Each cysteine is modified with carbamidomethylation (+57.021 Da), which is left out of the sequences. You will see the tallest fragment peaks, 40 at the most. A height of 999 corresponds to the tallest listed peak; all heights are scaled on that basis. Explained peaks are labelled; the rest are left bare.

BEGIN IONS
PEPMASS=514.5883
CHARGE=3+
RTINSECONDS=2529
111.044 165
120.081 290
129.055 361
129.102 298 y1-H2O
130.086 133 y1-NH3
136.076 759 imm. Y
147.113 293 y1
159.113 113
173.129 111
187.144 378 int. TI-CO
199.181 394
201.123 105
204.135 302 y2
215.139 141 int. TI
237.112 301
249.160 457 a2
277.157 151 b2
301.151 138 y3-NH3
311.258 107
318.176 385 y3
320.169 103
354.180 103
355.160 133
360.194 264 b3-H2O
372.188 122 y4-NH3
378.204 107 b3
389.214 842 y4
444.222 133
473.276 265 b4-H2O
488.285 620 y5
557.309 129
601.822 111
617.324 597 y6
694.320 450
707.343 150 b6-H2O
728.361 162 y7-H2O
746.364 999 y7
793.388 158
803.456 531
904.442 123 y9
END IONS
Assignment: IYTIM(ox)SAEEVANGK - 99%
Molecular formula: C66H108N16O24S; Monoisotopic mass: 1540.7443 Da; Species: Homo sapiens; Precursor neutral mass: 1540.743 Da; Order not shown by the fragments: I1-Y2, I4-M5, S6-A7

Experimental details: The analysed material came from Homo sapiens. Peptides were produced with trypsin as the protease. Fragmentation by HCD.